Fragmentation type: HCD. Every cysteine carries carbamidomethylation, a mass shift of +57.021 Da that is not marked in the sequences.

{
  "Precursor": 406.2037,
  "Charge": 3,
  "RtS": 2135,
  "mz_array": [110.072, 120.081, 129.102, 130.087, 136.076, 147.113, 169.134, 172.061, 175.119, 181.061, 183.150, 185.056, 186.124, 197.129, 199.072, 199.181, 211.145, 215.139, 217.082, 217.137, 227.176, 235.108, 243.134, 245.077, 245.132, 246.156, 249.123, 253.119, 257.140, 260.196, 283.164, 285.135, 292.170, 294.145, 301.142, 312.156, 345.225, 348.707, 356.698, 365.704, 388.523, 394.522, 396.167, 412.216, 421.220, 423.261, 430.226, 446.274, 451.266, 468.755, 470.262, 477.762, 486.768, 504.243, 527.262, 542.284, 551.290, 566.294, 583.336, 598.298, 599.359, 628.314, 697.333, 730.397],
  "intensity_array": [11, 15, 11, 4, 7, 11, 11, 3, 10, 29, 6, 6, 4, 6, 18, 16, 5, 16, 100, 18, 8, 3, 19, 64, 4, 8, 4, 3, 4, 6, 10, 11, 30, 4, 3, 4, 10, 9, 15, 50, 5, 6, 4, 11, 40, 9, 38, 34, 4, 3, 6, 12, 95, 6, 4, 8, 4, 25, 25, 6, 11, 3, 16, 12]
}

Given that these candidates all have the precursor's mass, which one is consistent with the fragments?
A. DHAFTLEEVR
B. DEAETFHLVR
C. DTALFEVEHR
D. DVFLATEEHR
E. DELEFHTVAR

Choice E, DELEFHTVAR. Matches (b and y ions) = 2 for A, 4 for B, 3 for C, 2 for D and 12 for E.

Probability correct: 0.99
Fragment annotation:
| m/z | ion |
|---|---|
| 217.08 | a2 |
| 486.77 | y8^2+ |
| 245.08 | b2 |
| 365.70 | y6^2+ |
| 421.22 | y7-H2O^2+ |
| 430.23 | y7^2+ |
| 446.27 | y4 |
| 292.17 | y5^2+ |
| 583.34 | y5 |
| 243.13 | int(EL) |
| 215.14 | int(EL-CO) |
| 356.70 | y6-H2O^2+ |
| 120.08 | imm(F) |
| 730.40 | y6 |
| 477.76 | y8-H2O^2+ |
| 110.07 | imm(H) |
| 285.14 | int(FH) |
| 345.23 | y3 |
| 283.16 | y5-H2O^2+ |
| 175.12 | y1 |
| 542.28 | y9-H2O^2+ |
| 246.16 | y2 |
| 527.26 | int(LEFH) |
| 551.29 | y9^2+ |
| 257.14 | int(FH-CO) |